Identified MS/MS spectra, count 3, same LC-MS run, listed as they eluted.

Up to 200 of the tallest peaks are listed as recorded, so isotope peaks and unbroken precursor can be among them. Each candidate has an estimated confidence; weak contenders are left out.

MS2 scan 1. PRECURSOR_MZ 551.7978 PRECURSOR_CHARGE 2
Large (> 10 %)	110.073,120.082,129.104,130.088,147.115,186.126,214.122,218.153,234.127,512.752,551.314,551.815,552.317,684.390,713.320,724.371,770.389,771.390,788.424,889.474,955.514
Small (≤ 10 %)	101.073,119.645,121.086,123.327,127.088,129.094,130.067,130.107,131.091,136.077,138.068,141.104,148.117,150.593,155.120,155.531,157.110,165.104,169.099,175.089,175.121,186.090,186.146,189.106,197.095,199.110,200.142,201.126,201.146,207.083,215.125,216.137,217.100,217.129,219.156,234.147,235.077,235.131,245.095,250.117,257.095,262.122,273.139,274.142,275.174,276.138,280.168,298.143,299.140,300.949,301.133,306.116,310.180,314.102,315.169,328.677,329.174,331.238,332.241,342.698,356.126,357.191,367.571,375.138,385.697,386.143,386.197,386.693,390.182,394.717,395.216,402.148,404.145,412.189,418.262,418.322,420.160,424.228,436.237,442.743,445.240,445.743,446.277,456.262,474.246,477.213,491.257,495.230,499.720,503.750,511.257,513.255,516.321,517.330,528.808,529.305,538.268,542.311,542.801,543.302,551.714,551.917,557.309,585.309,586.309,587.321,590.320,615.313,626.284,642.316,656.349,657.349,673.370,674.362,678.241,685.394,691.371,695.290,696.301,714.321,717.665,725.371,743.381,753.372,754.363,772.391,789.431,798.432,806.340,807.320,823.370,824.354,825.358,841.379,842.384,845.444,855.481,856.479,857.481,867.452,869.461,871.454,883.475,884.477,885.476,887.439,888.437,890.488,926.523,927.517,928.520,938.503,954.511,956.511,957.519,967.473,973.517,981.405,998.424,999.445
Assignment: NVTPTVSEQK - 0.99
Assigned peaks: 147.115: y1, 275.174: y2, 491.257: y4, 590.320: y5, 691.371: y6, 788.424: y7, 394.717: y7^2+, 889.474: y8, 445.240: y8^2+, 214.122: b2, 315.169: b3, 129.104: y1-18, 130.088: y1-17, 871.454: y8-18, 436.237: y8-18^2+, 197.095: b2-17, 298.143: b3-17, 186.126: a2, 642.316: int. PTVSEQ, 101.073: immonium Q, 130.107: y1-18 isotope, 131.091: y1-17 isotope, 148.117: y1 isotope, 215.125: b2 isotope, 395.216: y7^2+ isotope, 445.743: y8^2+ isotope, 789.431: y7 isotope
Probable co-eluting peptide: RAEVEANLAK, 2+, precursor 550.81. Ions: 218.153: y2, 331.238: y3, 357.191: b3, 456.262: b4, 516.321: y5, 585.309: b5, 770.389: b7, 883.475: b8, 954.511: b9

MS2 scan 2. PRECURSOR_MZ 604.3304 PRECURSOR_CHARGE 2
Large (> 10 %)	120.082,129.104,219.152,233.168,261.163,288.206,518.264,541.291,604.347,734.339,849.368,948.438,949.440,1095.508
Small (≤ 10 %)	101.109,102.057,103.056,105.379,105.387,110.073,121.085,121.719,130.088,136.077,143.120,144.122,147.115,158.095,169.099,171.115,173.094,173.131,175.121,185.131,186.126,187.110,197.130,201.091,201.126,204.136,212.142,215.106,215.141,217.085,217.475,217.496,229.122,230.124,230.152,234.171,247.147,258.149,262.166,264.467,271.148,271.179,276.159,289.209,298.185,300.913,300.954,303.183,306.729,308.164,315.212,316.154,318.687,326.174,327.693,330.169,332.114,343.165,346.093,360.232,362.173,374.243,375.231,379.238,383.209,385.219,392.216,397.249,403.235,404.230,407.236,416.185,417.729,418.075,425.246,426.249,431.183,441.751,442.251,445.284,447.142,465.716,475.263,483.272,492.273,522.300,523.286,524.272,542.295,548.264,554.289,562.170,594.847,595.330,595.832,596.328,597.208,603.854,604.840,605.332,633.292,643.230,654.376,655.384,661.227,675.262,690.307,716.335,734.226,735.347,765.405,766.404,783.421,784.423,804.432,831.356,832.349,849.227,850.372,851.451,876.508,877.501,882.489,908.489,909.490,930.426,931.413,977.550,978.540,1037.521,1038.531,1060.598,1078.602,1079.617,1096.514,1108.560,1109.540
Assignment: (pyro)-QLTVEIHTQR - 0.90
Assigned peaks: 175.121: y1, 303.183: y2, 404.230: y3, 541.291: y4, 654.376: y5, 327.693: y5^2+, 783.421: y6, 392.216: y6^2+, 882.489: y7, 441.751: y7^2+, 492.273: y8^2+, 326.174: b3, 425.246: b4, 554.289: b5, 804.432: b7, 158.095: y1-17, 523.286: y4-18, 318.687: y5-18^2+, 765.405: y6-18, 383.209: y6-18^2+, 483.272: y8-18^2+, 308.164: b3-18, 407.236: b4-18, 197.130: a2, 397.249: a4, 595.330: p-18^2+, 102.057: immonium E, 110.073: immonium H, 426.249: b4 isotope, 442.251: y7^2+ isotope, 542.295: y4 isotope, 595.832: p-18^2+ isotope, 596.328: p-18^2+ 2nd isotope, 655.384: y5 isotope, 766.404: y6-18 isotope, 784.423: y6 isotope
Probable co-eluting peptide: IFVDTDDDIR, 2+, precursor 604.80. Ions: 261.163: b2, 288.206: y2, 360.232: b3, 403.235: y3, 475.263: b4, 518.264: y4, 633.292: y5, 734.339: y6, 849.368: y7, 948.438: y8, 1095.508: y9

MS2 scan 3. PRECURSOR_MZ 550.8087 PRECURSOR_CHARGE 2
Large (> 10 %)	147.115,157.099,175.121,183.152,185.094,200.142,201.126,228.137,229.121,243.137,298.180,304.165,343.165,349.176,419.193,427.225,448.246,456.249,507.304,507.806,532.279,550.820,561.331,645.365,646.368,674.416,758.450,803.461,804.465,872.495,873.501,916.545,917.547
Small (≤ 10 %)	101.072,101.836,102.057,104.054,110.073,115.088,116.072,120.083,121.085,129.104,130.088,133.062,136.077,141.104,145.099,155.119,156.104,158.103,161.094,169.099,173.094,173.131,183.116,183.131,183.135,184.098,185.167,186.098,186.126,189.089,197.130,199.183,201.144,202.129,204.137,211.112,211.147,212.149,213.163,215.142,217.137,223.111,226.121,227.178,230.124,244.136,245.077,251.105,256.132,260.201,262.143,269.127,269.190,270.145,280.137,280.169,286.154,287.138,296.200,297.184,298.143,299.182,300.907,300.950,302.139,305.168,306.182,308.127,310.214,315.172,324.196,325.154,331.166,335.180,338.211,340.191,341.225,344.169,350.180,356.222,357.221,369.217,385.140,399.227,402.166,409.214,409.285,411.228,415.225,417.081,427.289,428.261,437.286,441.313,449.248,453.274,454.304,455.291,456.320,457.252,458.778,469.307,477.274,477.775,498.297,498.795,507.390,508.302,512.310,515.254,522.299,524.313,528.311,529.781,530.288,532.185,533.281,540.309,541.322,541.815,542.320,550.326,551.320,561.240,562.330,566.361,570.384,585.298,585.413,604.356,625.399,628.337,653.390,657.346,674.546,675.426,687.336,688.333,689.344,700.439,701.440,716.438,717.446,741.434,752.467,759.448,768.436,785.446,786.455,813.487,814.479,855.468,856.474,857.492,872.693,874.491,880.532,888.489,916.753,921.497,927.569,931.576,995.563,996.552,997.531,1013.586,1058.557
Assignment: DINLIIDER - 0.99
Assigned peaks: 175.121: y1, 304.165: y2, 419.193: y3, 532.279: y4, 645.365: y5, 758.450: y6, 872.495: y7, 229.121: b2, 343.165: b3, 456.249: b4, 286.154: y2-18, 287.138: y2-17, 402.166: y3-17, 515.254: y4-17, 628.337: y5-17, 855.468: y7-17, 211.112: b2-18, 325.154: b3-18, 201.126: a2, 315.172: a3, 199.183: int. LI-28, 200.142: int. IN-28, 227.178: int. LI, 228.137: int. IN, 245.077: int. DE, 341.225: int. INL, 455.291: int. LIID, 102.057: immonium E, 201.144: int. IN-28 isotope, 202.129: a2 isotope, 230.124: b2 isotope, 305.168: y2 isotope, 344.169: b3 isotope, 457.252: b4 isotope, 533.281: y4 isotope, 646.368: y5 isotope, 759.448: y6 isotope, 856.474: y7-17 isotope, 873.501: y7 isotope
Probable co-eluting peptide: SPLELIVSDK, 2+, precursor 550.82. Ions: 147.115: y1, 185.094: b2, 262.143: y2, 298.180: b3, 349.176: y3, 427.225: b4, 448.246: y4, 540.309: b5, 561.331: y5, 653.390: b6, 674.416: y6, 752.467: b7, 803.461: y7, 916.545: y8

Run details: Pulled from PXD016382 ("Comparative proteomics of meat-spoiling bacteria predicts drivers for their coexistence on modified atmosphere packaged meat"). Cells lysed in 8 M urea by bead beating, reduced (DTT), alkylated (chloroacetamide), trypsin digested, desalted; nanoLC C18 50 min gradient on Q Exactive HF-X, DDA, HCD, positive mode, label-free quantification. Sample conditions: material: bacterial cells; medium: meat simulation medium; time: exponential growth phase. For digestion, trypsin was used. Spectra from Q Exactive HF-X, fragmentation method HCD.